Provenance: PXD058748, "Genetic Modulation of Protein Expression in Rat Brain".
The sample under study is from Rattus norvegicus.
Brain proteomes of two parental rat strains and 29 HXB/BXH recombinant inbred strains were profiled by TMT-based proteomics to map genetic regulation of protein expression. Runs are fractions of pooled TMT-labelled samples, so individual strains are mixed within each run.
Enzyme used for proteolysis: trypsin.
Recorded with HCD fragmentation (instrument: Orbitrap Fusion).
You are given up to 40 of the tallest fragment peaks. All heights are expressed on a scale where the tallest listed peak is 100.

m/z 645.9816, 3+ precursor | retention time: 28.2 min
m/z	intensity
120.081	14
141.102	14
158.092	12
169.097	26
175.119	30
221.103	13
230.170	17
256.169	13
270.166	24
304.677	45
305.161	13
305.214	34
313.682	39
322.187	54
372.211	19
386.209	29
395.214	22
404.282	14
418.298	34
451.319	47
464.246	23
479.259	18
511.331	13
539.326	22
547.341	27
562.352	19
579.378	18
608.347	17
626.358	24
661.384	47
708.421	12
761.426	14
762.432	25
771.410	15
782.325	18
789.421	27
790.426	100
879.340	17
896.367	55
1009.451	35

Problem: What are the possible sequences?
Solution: [TMTpro]-LENEHLNNC[Carbamidomethyl]GEFR
Reliability: confident

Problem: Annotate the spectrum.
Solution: y(1) (175.119) | y(2) (322.187) | y(6) (782.325) | y(7) (896.367) | y(8) (1009.451) | b(1) (418.298) | b(2) (547.341) | b(3) (661.384) | b(4) (790.426) | b(5)++ (464.246) | y(1)-NH3 (158.092) | y(2)-NH3 (305.161) | y(7)-NH3 (879.340) | a(4) (762.432) | immonium F (120.081) | whole tag (305.214)

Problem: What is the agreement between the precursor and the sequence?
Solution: Computed m/z 645.9816, giving 0.0 ppm error.

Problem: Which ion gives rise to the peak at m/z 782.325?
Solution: At m/z 782.325: y(6), corresponding to the last 6 residues (NCGEFR), charge 1+.

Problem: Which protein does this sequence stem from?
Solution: Solute carrier family 53 member 1 (Xpr1, A0A8I6GL93), residues 612 to 624.